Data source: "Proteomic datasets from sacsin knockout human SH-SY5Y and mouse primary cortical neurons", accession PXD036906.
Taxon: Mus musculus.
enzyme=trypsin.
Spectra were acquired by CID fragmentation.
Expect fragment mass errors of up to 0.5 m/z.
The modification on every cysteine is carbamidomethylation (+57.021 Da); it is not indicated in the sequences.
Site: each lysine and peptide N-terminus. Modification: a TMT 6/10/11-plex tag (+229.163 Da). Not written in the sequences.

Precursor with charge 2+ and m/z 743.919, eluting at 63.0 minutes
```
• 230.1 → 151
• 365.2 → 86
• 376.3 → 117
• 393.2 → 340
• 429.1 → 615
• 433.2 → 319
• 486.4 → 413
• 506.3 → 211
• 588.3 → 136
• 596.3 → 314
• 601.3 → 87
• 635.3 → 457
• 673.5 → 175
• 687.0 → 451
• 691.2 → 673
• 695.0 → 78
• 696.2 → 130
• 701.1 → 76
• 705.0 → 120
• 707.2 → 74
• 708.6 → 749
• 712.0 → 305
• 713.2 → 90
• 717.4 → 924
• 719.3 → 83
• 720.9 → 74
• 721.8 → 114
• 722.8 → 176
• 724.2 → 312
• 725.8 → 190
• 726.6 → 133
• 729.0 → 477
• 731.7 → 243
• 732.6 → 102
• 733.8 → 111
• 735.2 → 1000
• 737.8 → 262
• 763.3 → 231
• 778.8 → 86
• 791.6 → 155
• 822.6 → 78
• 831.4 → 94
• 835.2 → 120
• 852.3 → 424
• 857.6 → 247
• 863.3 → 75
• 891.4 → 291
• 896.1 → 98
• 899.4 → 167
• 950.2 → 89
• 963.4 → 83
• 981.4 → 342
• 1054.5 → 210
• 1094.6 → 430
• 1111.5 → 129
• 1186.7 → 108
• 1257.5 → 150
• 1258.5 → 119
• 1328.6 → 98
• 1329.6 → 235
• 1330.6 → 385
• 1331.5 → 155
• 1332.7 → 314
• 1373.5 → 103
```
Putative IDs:
* YLEQQYGK (confident)
PTMs: only the fixed ones | Elemental formula: C63[13C]8H109N13[15N]2O19 | Explained intensity: 34% | Bonds covered: 7 of 7 | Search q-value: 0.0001 | Stretches of unproven order: none
Labelled peaks: 376.3: y1, 433.2: y2, 596.3: y3, 724.2: y4, 852.3: y5, 981.4: y6, 1094.6: y7, 393.2: b1, 506.3: b2, 635.3: b3, 763.3: b4, 891.4: b5, 1054.5: b6, 1111.5: b7, 707.2: y4-NH3, 365.2: a1, 735.2: prec-H2O^2